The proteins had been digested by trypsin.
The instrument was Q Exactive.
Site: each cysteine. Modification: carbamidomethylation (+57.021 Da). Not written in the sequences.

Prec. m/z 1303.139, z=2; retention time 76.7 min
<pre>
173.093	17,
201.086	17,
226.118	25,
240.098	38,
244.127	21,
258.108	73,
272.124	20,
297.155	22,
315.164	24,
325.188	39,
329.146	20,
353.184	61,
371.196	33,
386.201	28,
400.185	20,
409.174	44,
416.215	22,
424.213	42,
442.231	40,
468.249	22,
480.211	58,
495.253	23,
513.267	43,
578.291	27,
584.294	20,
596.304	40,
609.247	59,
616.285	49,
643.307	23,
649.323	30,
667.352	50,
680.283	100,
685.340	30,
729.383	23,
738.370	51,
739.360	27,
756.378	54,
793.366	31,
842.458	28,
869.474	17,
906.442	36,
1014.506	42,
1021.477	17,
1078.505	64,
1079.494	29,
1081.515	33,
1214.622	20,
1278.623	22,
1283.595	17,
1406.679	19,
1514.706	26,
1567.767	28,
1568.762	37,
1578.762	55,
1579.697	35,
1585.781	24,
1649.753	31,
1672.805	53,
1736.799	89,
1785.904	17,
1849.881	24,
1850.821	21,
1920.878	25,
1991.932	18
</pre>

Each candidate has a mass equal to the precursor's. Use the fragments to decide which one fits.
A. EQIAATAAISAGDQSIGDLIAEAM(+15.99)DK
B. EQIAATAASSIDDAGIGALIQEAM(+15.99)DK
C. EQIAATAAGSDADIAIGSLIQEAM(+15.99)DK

The answer is A, EQIAATAAISAGDQSIGDLIAEAM(+15.99)DK.

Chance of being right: 99%
Explained peaks:
* 173.093 = internal-AT
* 201.086 = internal-AE
* 240.098 = b2-H2O
* 244.127 = y2-H2O
* 258.108 = b2
* 272.124 = internal-AEA
* 315.164 = internal-AATA
* 353.184 = b3-H2O
* 371.196 = b3
* 386.201 = internal-QSIG
* 409.174 = y3
* 416.215 = y4-CH4SO
* 424.213 = b4-H2O
* 442.231 = b4
* 480.211 = y4
* 495.253 = b5-H2O
* 513.267 = b5
* 596.304 = b6-H2O
* 609.247 = y5
* 667.352 = b7-H2O
* 680.283 = y6
* 685.340 = b7
* 738.370 = b8-H2O
* 739.360 = b8-NH3
* 756.378 = b8
* 793.366 = y7
* 842.458 = y8-CH4SO
* 869.474 = b9
* 906.442 = y8
* 1014.506 = y10-CH4SO
* 1021.477 = y9
* 1078.505 = y10
* 1214.622 = y12-CH4SO
* 1278.623 = y12
* 1406.679 = y13
* 1567.767 = b17-NH3
* 1568.762 = b17-NH3 13C
* 1578.762 = y15
* 1649.753 = y16
* 1672.805 = y17-CH4SO
* 1736.799 = y17
* 1849.881 = y18
* 1991.932 = y20